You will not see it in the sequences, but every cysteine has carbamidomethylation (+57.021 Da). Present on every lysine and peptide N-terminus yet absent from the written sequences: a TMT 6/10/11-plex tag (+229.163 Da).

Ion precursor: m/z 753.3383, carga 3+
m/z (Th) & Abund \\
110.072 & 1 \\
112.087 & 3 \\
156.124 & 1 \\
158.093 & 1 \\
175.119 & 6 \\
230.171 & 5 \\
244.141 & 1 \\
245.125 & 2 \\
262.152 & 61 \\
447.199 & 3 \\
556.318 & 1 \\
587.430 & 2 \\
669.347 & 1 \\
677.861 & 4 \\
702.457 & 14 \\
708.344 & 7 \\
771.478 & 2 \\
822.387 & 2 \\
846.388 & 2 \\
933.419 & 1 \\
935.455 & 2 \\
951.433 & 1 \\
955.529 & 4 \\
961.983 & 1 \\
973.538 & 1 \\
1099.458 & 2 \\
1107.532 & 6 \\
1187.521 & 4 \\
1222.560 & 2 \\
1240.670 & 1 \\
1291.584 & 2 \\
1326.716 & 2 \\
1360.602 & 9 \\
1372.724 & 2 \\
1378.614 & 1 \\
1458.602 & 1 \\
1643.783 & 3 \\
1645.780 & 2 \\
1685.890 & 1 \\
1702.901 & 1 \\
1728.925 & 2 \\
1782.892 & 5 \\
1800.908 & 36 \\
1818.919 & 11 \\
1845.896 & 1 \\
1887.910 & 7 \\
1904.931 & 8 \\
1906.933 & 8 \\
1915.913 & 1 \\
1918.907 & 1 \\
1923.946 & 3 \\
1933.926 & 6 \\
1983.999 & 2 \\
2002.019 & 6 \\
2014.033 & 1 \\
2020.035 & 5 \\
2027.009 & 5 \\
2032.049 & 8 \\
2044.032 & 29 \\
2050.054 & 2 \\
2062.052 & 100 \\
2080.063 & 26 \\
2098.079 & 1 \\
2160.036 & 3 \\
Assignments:
| m/z | ion |
|---|---|
| 175.119 | y1 +R |
| 262.152 | y2 +S |
| 708.344 | y6 |
| 822.387 | y7 +N |
| 951.433 | y8 +E |
| 1107.532 | y9 +R |
| 1222.560 | y10 +D |
| 587.430 | b1 +K |
| 702.457 | b2 +D |
| 158.093 | y1-NH3 |
| 244.141 | y2-H2O |
| 245.125 | y2-NH3 |
| 933.419 | y8-H2O |
| 1291.584 | y11-H3PO4 |
| 771.478 | b3-H3PO4 |
| 447.199 | int(PPHD) |
| 110.072 | imm. H |
| 112.087 | imm. R-NH3 |
| 230.171 | intact tag |
Likeliest peptide: KDS(ph)S(ph)DRENPPHDSR
Confidence: very strong, 99%
Modified residues: phosphorylation on S3 and phosphorylation on S4; Chemical formula: C80[13C]8H144N26[15N]2O37P2; Precursor mass error: -0.0 ppm; Share of listed intensity explained: 27%; Cleavages seen: 9 of 13; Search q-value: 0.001; Species: Homo sapiens; Observed mass: 2256.993 Da

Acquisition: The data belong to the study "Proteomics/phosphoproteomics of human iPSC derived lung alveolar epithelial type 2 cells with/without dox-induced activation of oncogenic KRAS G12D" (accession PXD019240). The sample derives from Homo sapiens. Conditions of this sample: strain: iPSC line with NKX2-1 GFP and SFTPC tdTomato reporters; material: iPSC-derived alveolar epithelial type 2 cells; genotype: doxycycline-inducible KRAS G12D in AAVS1; extract: phosphopeptide enrichment; tmt mix: doxycycline vs vehicle. Enzymatic digestion was performed using trypsin. Acquisition was done on Q Exactive HF-X. Processing: isotope clusters collapsed and converted to charge 1; other peaks left as measured.